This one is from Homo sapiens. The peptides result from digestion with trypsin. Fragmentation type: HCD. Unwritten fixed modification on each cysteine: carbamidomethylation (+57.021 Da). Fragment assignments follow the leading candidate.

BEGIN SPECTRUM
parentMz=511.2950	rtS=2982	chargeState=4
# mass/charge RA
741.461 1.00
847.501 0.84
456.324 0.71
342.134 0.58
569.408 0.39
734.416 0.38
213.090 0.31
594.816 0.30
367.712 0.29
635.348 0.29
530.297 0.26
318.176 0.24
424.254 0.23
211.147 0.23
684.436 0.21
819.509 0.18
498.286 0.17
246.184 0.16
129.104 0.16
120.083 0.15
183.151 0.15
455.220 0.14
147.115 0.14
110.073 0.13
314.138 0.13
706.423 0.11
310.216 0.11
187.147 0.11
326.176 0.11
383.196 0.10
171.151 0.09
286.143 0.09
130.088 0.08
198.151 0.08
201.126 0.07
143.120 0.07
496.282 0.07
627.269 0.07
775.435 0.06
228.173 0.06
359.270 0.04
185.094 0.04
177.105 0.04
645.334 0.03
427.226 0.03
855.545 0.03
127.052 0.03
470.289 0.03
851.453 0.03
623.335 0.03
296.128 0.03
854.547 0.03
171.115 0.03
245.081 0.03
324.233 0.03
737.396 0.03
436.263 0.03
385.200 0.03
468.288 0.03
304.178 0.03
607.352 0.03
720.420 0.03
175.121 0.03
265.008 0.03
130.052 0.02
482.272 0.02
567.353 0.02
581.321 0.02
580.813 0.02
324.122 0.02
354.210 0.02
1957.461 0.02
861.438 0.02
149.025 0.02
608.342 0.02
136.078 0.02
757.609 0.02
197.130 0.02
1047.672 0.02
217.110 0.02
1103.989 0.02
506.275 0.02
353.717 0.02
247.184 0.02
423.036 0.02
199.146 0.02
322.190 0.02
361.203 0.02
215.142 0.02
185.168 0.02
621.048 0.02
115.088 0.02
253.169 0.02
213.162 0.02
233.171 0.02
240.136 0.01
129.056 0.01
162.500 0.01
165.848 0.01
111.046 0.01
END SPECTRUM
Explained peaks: {"147.115": "y1 +K", "246.184": "y2 +V", "359.270": "y3 +L", "456.324": "y4 +P", "569.408": "y5 +L", "684.436": "y6 +D", "741.461": "y7 +G", "854.547": "y8 +L", "385.200": "b3 +RNN", "498.286": "b4 +L", "635.348": "b5 +H", "318.176": "b5++", "734.416": "b6 +V", "367.712": "b6++", "847.501": "b7 +L", "424.254": "b7++", "530.297": "b9++ +PD", "594.816": "b10++ +E", "129.104": "y1-H2O", "130.088": "y1-NH3", "228.173": "y2-H2O", "470.289": "a4", "607.352": "a5", "706.423": "a6", "819.509": "a7", "143.120": "internal LG-CO", "171.115": "internal LG", "183.151": "internal LP-CO", "185.094": "internal PD-CO", "185.168": "internal VL-CO", "211.147": "internal LP", "213.090": "internal PD", "213.162": "internal VL", "245.081": "internal DE", "286.143": "internal LGD", "310.216": "internal VLP", "324.122": "internal PDE-H2O", "324.233": "internal LPL", "326.176": "internal LPD", "342.134": "internal PDE", "383.196": "internal GDLP", "455.220": "internal LPDE", "627.269": "internal PDELGD", "110.073": "immonium H"}
Sequences that fit:
* RNNLHVLPDELGDLPLVK [0.99]
Modified residues: none
Molecular formula: C91H152N26O27
Error: +9.2 ppm
Bonds covered: 14 of 17
From protein: Leucine-rich repeat and calponin homology domain-containing protein 2 (LRCH2, Q5VUJ6)
Species: Homo sapiens